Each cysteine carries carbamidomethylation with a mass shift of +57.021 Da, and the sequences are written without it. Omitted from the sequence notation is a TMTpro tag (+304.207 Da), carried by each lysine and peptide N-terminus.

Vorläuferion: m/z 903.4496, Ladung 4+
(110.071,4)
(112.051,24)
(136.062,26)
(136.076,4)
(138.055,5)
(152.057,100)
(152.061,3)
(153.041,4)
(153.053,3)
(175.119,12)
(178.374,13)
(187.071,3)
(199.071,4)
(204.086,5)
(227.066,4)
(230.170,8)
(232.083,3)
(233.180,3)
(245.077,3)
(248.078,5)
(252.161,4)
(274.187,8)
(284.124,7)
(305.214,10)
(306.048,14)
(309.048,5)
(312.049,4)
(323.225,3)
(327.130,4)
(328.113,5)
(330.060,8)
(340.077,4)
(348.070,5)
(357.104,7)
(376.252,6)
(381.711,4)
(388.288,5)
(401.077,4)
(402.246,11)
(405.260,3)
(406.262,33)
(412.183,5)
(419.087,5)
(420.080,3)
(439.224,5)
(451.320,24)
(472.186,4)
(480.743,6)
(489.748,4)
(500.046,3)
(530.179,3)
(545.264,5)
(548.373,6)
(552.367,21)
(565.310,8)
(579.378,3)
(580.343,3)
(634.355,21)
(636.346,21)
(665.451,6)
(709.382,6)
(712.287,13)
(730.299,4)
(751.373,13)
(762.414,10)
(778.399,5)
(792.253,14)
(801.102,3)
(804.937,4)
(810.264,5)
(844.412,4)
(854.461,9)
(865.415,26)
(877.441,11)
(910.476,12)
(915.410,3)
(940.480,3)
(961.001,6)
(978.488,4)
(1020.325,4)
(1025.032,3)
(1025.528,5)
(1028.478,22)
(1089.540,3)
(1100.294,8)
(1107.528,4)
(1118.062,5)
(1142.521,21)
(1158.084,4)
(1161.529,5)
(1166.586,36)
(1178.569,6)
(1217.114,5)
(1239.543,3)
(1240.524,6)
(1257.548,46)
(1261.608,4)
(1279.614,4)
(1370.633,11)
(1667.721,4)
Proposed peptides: {"TPMQDTEATPGEQTPDRPQSGSGGSELTK": "99%"}
PTMs: only the fixed ones
Chemical formula: C137[13C]14H246N38[15N]4O57S
Theoretical neutral mass: 3609.7714 Da
Intensity explained: 28%
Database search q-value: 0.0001
Measured neutral mass: 3609.769 Da
Fragment assignments: 284.124 is int. PGE; 305.214 is tag ion; 406.262 is b1; 412.183 is int. PGEQ; 451.320 is y1; 472.186 is int. PMQD; 552.367 is y2; 634.355 is b3; 665.451 is y3; 762.414 is b4; 877.441 is b5; 910.476 is y15^2; 961.001 is y16^2; 978.488 is b6; 1025.032 is y17^2; 1025.528 is y17^2 13C; 1107.528 is b7; 1118.062 is y19^2; 1158.084 is y20-NH3^2; 1166.586 is y20^2; 1178.569 is b8; 1217.114 is y21^2; 1261.608 is b9-H2O; 1279.614 is b9

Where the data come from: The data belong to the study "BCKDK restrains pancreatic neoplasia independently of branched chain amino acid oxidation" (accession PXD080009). Source organism: Mus musculus. Pancreas ground under liquid nitrogen, lysed with SDC, S-trap tryptic digestion, TMTpro 16-plex labelling, Fe-NTA phosphopeptide enrichment, nanoLC Orbitrap Fusion Lumos with FAIMS, DDA hrMS2. Recorded for this sample: material: pancreas tissue; extract: phosphopeptide enrichment (Fe-NTA). Protease used: trypsin. The fragmentation method was HCD, and the measurements were made on Orbitrap Fusion Lumos.